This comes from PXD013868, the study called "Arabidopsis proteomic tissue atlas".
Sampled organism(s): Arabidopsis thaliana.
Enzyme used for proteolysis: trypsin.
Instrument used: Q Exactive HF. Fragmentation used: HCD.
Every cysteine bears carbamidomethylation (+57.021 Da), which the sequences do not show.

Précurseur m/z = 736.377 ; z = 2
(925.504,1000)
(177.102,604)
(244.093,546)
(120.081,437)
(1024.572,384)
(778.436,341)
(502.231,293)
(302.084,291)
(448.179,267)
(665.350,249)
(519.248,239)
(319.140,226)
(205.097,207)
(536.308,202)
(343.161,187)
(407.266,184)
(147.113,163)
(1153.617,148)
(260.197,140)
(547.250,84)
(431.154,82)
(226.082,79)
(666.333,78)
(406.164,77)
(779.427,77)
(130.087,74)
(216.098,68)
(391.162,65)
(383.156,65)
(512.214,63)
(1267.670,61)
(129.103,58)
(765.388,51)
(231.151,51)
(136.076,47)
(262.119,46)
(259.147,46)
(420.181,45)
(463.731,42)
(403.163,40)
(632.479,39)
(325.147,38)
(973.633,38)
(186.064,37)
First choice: GFNEVFIEEFLK
Assignment confidence: confident
Backbone bonds with an ion: 10 of 11; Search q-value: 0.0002; Neutral mass: 1470.739 Da
Identified fragments:
120.081 → imm F
129.103 → y1-H2O
130.087 → y1-NH3
147.113 → y1
177.102 → a2
205.097 → b2
216.098 → int NE-CO
226.082 → int NE-H2O
244.093 → int NE
260.197 → y2
262.119 → int FN
319.140 → b3
343.161 → int NEV
391.162 → int FNE
406.164 → int EEF
407.266 → y3
431.154 → b4-NH3
448.179 → b4
519.248 → int FIEE
536.308 → y4
547.250 → b5
665.350 → y5
778.436 → y6
925.504 → y7
1024.572 → y8
1153.617 → y9